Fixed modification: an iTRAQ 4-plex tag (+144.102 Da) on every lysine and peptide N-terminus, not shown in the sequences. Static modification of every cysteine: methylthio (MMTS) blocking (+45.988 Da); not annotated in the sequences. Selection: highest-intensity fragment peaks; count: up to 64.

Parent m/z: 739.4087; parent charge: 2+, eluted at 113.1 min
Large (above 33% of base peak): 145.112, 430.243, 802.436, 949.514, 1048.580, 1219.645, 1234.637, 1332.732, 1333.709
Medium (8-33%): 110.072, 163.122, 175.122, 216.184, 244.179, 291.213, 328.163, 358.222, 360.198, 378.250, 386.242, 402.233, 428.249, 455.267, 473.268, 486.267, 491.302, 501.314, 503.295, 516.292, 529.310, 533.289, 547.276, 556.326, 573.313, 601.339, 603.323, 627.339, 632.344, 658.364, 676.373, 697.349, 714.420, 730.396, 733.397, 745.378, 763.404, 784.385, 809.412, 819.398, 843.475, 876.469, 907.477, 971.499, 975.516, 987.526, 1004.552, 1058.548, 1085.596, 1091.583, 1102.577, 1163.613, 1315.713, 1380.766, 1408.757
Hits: {"VADVFGLEQISR": "firm"}
PTMs: only the fixed ones
Elemental formula: C63[13C]3H108N17[15N]O20
Calculated monoisotopic mass: 1476.8058 Da
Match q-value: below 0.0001
Measured neutral mass: 1476.803 Da
Order taken from the database: Q9-S11
Fragment matches: 430.243: b3+; 1234.637: y11+; 1048.580: y9+; 949.514: y8+; 802.436: y7+; 529.310: b4+; 1163.613: y10+; 503.295: y4+; 1085.596: b9-H2O+; 730.396: prec-H2O++; 733.397: b6+; 676.373: b5+; 175.122: y1+; 658.364: b5-H2O+; 975.516: b8+; 244.179: b1+; 486.267: y4-NH3+; 632.344: y5+; 216.184: a1+; 501.314: a4+

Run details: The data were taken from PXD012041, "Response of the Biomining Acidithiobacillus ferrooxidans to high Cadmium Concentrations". Taxon: Acidithiobacillus ferrooxidans ATCC 53993. Sample details: strain: ATCC 53993; material: cells; itraq mix: control (114), adapted to 100 mM CdSO4 (115), 60 min shock in 75 mM CdSO4 (116). Cleavage enzyme: trypsin. Data acquired on TripleTOF 5600.